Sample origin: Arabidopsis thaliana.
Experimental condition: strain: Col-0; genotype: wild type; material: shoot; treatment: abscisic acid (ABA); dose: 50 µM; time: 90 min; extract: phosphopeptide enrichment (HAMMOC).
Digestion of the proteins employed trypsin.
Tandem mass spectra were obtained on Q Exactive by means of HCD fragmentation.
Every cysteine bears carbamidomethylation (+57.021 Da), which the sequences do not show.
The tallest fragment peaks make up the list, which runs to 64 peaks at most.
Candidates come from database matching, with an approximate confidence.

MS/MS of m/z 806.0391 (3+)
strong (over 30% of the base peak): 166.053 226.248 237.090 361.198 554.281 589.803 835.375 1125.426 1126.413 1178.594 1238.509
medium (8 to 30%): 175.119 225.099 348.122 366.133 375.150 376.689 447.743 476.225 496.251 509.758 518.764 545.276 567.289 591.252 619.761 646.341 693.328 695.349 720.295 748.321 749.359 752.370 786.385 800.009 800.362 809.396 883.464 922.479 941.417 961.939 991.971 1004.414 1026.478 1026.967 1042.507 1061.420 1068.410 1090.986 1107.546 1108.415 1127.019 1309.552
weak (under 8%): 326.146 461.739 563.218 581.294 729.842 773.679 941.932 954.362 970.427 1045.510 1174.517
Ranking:
1. SHTVAAQGGINAALGNM[+15.9949]SEDDWR (high)
Modified residues: oxidation on M17; Elemental formula: C99H154N32O37S; Monoisotopic mass: 2415.0873 Da; Precursor error: +3.4 ppm; Matched intensity: 60%; Protein match: Succinate dehydrogenase [ubiquinone] flavoprotein subunit 1, mitochondrial (SDH1-1, O82663); Species: Arabidopsis thaliana; Neutral mass: 2415.095 Da; Residues whose order the peaks leave open: S1-H2, V4-A5, M17-S18
Ions assigned: {"b12^2+": 554.281, "y9": 1125.426, "y2": 361.198, "y10": 1238.509, "b13": 1178.594, "b13^2+": 589.803, "b9": 809.396, "b12-18^2+": 545.276, "y11": 1309.552, "b6": 567.289, "b2": 225.099, "p-17^3+": 800.362, "b5": 496.251, "y10^2+": 619.761, "b10": 922.479, "b11^2+": 518.764, "y8": 1068.410, "b7": 695.349, "y1": 175.119, "y4": 591.252, "b20-18^2+": 961.939, "b8": 752.370, "b14^2+": 646.341, "y3": 476.225, "y8-64": 1004.414, "y5": 720.295, "b11-18^2+": 509.758, "b12": 1107.546, "b8^2+": 376.689, "b3": 326.146, "y7": 954.362, "y9^2+": 563.218, "y10-64": 1174.517, "b13-17^2+": 581.294, "b10^2+": 461.739}